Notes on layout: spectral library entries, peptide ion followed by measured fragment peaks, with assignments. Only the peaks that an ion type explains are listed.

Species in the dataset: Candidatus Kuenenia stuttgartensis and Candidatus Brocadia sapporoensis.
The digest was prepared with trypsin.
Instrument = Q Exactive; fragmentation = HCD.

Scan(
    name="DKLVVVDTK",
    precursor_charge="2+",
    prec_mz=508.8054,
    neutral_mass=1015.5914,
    peakList=[
    (72.08,25,"imm(V)"),
    (74.06,6,"imm(T)"),
    (84.08,49,"imm(K-NH3)"),
    (86.10,46,"imm(L/I)"),
    (129.10,100,"y1-H2O"),
    (130.09,11,"y1-NH3"),
    (147.11,21,"y1"),
    (171.15,5,"internal VV-CO"),
    (185.17,6,"internal LV-CO"),
    (199.14,8,"internal VV"),
    (213.16,10,"internal LV"),
    (216.13,14,"a2"),
    (226.12,31,"b2-H2O"),
    (230.15,9,"y2-H2O"),
    (244.13,20,"b2"),
    (248.16,48,"y2"),
    (312.23,7,"internal LVV"),
    (339.20,14,"b3-H2O"),
    (357.21,15,"b3"),
    (363.19,14,"y3"),
    (456.28,7,"b4"),
    (462.26,12,"y4"),
    (561.33,15,"y5"),
    (660.40,22,"y6"),
    (773.48,18,"y7")
]
)
Estimated probability: 99%

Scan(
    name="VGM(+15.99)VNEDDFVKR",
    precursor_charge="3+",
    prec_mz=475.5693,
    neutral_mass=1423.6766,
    peakList=[
    (102.06,18,"imm(E)"),
    (104.05,16,"imm(M)"),
    (120.08,82,"imm(F)"),
    (129.10,100,"a2"),
    (157.10,19,"b2"),
    (175.12,67,"y1"),
    (303.22,18,"y2"),
    (304.13,14,"b3"),
    (549.35,19,"y4"),
    (664.38,15,"y5"),
    (779.41,20,"y6"),
    (1022.49,21,"y8")
]
)
Estimated probability: 99%

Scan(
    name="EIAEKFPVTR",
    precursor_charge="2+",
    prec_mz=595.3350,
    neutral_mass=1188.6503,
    peakList=[
    (84.05,18,"imm(E-H2O)"),
    (84.08,54,"imm(K-NH3)"),
    (86.10,100,"imm(L/I)"),
    (102.06,26,"a1"),
    (120.08,20,"imm(F)"),
    (173.09,12,"internal AE-CO"),
    (173.13,19,"internal VT-CO"),
    (175.12,51,"y1"),
    (197.13,22,"internal PV"),
    (201.09,16,"internal AE"),
    (201.12,11,"internal VT"),
    (215.14,89,"a2"),
    (243.13,20,"b2"),
    (245.13,16,"internal FP"),
    (296.16,13,"b3-H2O"),
    (438.76,18,"y7²⁺"),
    (472.29,60,"y4"),
    (474.27,12,"y8²⁺"),
    (619.36,47,"y5"),
    (747.46,30,"y6"),
    (876.50,35,"y7"),
    (947.54,49,"y8")
]
)
Estimated probability: 99%

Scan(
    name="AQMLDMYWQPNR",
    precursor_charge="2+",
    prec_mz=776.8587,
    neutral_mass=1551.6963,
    peakList=[
    (136.08,5,"imm(Y)"),
    (159.09,4,"imm(W)"),
    (172.11,3,"a2"),
    (175.12,15,"y1"),
    (183.08,32,"b2-NH3"),
    (200.10,100,"b2"),
    (212.10,3,"internal PN"),
    (217.14,9,"internal ML-CO"),
    (245.13,4,"internal ML"),
    (247.08,3,"internal DM"),
    (260.11,2,"internal QM"),
    (272.14,5,"y2-NH3"),
    (314.12,3,"b3-NH3"),
    (315.15,3,"internal WQ"),
    (331.14,20,"b3"),
    (350.15,2,"internal YW"),
    (360.16,13,"internal MLD"),
    (368.21,2,"y3-H2O"),
    (369.19,18,"y3-NH3"),
    (386.22,45,"y3"),
    (410.14,4,"internal DMY"),
    (497.25,6,"y4-NH3"),
    (514.28,14,"y4"),
    (700.36,26,"y5"),
    (863.42,22,"y6"),
    (994.46,30,"y7"),
    (1092.46,2,"y8-NH3"),
    (1109.49,34,"y8"),
    (1222.57,21,"y9"),
    (1353.62,20,"y10")
]
)
Estimated probability: 99%

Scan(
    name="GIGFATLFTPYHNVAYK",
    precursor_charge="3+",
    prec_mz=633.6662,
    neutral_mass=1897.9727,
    peakList=[
    (136.08,25,"imm(Y)"),
    (143.12,100,"a2"),
    (147.11,23,"y1"),
    (171.11,24,"b2"),
    (177.10,26,"internal GF-CO"),
    (187.14,16,"internal TL-CO"),
    (205.10,24,"internal GF"),
    (215.14,11,"internal TL"),
    (228.14,15,"b3"),
    (276.13,8,"internal GFA"),
    (310.18,10,"y2"),
    (377.18,8,"internal GFAT"),
    (496.26,11,"y8²⁺"),
    (594.33,9,"y5"),
    (611.30,11,"internal PYHNV"),
    (682.33,10,"internal PYHNVA"),
    (731.39,13,"y6"),
    (991.50,31,"y8"),
    (1092.55,12,"y9"),
    (1239.62,11,"y10")
]
)
Estimated probability: 99%

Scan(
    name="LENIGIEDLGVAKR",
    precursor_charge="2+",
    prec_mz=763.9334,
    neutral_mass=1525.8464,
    peakList=[
    (175.12,63,"y1"),
    (215.14,47,"a2"),
    (228.14,23,"internal GVA"),
    (243.13,66,"b2"),
    (286.14,26,"internal DLG"),
    (357.18,69,"b3"),
    (530.34,18,"y5"),
    (643.43,41,"y6"),
    (758.45,19,"y7"),
    (887.50,43,"y8"),
    (1000.57,20,"y9"),
    (1057.60,100,"y10"),
    (1284.71,16,"y12")
]
)
Estimated probability: 99%